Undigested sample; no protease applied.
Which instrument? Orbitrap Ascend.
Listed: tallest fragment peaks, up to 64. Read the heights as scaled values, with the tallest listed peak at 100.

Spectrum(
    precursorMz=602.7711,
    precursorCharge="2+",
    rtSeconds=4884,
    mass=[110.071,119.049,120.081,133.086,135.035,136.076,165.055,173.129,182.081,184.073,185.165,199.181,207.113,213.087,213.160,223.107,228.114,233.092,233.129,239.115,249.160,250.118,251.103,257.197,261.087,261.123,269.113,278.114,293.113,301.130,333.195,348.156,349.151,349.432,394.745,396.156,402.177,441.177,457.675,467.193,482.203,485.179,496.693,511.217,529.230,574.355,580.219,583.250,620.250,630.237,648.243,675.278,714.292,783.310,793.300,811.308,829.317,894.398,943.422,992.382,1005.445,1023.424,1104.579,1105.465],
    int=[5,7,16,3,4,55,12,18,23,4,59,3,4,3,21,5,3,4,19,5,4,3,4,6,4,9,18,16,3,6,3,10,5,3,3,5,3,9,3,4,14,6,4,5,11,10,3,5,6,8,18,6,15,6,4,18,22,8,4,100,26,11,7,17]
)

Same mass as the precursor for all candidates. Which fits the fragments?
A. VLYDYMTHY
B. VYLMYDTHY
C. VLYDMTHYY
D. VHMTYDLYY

C

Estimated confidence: 99%
Fragment annotation: imm(H) at 110.071, imm(Y) at 136.076, y1 at 182.081, a2 at 185.165, b2 at 213.160, int(TH) at 239.115, int(HY) at 301.130, int(THY) at 402.177, y3 at 482.203, int(DMTH) at 485.179, y7^2 at 496.693, y4 at 583.250, y5 at 714.292, y6-H2O at 811.308, y6 at 829.317, y7 at 992.382, b8-H2O at 1005.445, y8 at 1105.465